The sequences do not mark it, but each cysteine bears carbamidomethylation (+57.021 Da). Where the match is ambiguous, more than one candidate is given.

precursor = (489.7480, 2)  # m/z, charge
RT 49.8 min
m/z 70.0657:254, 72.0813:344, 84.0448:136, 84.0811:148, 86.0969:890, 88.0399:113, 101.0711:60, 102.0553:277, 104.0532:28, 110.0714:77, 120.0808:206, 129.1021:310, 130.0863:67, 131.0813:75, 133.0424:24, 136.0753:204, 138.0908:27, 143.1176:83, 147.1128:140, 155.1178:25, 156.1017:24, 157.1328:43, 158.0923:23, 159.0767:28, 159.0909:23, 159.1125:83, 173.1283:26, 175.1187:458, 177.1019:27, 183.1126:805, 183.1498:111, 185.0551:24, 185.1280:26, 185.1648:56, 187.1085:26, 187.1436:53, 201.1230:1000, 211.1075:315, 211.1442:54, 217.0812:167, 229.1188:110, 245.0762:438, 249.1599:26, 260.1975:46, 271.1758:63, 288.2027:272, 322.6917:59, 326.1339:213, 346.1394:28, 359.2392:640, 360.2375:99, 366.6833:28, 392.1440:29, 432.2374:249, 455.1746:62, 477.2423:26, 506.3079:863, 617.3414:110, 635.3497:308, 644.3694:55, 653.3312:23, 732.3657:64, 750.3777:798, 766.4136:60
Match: EVDEFALR
Match probability: 99%
Modifications: none; Chemical formula: C43H67N11O15; Mass error: -0.4 ppm; Cleavages seen: 6 of 7; Source protein: Uncharacterized protein (100115937, A0A7M7GG25); Species: Nasonia vitripennis; Observed mass: 977.481 Da; Residues whose order the peaks leave open: E1-V2
Fragment matches: y1 = 175.1187 | y2 = 288.2027 | y3 = 359.2392 | y4 = 506.3079 | y5 = 635.3497 | y6 = 750.3777 | b2 = 229.1188 | y1-NH3 = 158.0923 | y2-NH3 = 271.1758 | y5-H2O = 617.3414 | y6-H2O = 732.3657 | y6-H2O(2+) = 366.6833 | b2-H2O = 211.1075 | b3-H2O = 326.1339 | b4-H2O = 455.1746 | a1 = 102.0553 | a2 = 201.1230 | AL-CO internal = 157.1328 | AL internal = 185.1280 | DE-CO internal = 217.0812 | DE internal = 245.0762 | DEF internal = 392.1440 | V immonium = 72.0813 | E-H2O immonium = 84.0448 | L/I immonium = 86.0969 | D immonium = 88.0399 | F immonium = 120.0808

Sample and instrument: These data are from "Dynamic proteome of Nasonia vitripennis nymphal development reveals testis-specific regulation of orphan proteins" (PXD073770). The analysed material came from Nasonia vitripennis. Protein cleavage by trypsin. Measurements were performed with Q Exactive HF as the instrument.